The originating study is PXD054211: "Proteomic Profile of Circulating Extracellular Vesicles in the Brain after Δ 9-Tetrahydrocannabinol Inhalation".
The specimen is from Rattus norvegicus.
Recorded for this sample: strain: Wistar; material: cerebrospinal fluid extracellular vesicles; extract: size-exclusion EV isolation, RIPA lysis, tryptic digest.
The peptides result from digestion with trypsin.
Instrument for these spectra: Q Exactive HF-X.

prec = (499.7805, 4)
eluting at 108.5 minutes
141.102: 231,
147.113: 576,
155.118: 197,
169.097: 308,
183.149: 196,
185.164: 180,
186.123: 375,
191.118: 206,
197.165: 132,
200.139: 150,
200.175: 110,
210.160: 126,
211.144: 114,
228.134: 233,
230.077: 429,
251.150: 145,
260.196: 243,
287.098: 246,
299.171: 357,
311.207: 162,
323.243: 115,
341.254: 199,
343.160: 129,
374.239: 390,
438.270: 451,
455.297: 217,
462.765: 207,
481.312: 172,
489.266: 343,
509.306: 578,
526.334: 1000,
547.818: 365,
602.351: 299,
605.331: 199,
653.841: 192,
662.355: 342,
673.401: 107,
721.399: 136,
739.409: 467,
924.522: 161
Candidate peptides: {"KVINAFNDGLK[+57.0215]HLDNLK": 0.90}
Calculated monoisotopic mass: 1995.0902 Da
Mass error: +1.4 ppm
Explained intensity: 80%
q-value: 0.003
Observed mass: 1995.093 Da
Residues the ladder does not order: K1-I3, G9-L10
Fragment annotation: y(1) (147.113), y(2) (260.196), y(3) (374.239), y(4) (489.266), y(5) (602.351), y(6) (739.409), y(7) (924.522), y(7)++ (462.765), y(9)++ (547.818), y(10)++ (605.331), y(11)++ (662.355), b(3) (341.254), b(4) (455.297), b(5) (526.334), b(6) (673.401), y(6)-H2O (721.399), y(11)-NH3++ (653.841), b(2)-H2O (210.160), b(2)-NH3 (211.144), b(3)-H2O (323.243), b(4)-NH3 (438.270), b(5)-NH3 (509.306), a(2) (200.175), internal IN-CO (200.139), internal IN (228.134), internal ND (230.077), internal HL (251.150), internal NDG (287.098), internal INA (299.171), internal LDN (343.160)